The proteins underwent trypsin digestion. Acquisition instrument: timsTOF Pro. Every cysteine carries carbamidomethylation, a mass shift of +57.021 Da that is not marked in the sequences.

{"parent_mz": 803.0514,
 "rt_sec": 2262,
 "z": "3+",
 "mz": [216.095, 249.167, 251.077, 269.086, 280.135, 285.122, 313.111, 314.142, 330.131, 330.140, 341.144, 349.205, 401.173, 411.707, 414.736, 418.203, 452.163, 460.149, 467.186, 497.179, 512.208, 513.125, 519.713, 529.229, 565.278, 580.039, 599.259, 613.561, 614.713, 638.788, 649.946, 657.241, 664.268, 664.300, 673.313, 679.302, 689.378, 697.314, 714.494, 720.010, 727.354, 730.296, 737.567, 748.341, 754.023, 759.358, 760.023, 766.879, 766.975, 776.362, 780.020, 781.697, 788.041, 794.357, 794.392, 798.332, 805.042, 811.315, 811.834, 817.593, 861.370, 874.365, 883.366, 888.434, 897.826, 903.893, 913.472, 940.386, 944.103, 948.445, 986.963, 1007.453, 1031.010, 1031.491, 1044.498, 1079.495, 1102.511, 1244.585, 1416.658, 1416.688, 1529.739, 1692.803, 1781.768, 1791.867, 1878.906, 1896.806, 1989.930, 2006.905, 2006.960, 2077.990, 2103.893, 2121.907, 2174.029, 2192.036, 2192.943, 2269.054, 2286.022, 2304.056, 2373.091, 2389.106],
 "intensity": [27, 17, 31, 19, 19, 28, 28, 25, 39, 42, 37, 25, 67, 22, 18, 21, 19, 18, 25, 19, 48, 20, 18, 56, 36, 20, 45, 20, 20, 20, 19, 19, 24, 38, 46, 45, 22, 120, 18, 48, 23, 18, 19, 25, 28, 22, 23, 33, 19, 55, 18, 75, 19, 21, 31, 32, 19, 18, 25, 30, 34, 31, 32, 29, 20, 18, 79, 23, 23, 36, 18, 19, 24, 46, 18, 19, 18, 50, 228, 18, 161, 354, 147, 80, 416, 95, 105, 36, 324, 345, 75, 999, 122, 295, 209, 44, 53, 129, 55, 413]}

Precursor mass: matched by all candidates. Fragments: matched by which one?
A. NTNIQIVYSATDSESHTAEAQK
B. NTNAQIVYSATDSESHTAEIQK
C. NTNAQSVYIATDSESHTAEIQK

Answer: C

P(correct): 99%
Peak labels: y17 (1878.906), y15 (1692.803), y19 (2077.990), y18 (2006.960), y20 (2192.036), y13 (1416.658), y14 (1529.739), y20-H2O (2174.029), y18-NH3 (1989.930), y16 (1791.867), y8 (913.472), b4 (401.173), b5 (529.229), y11 (1244.585), b5-NH3 (512.208), y12^2 (673.313), b3 (330.140), y12-H2O^2 (664.300), y10^2 (565.278), b8-NH3 (861.370), b3-NH3 (313.111), b2 (216.095), int. NAQ (314.142), y6 (689.378), b10-H2O (1044.498)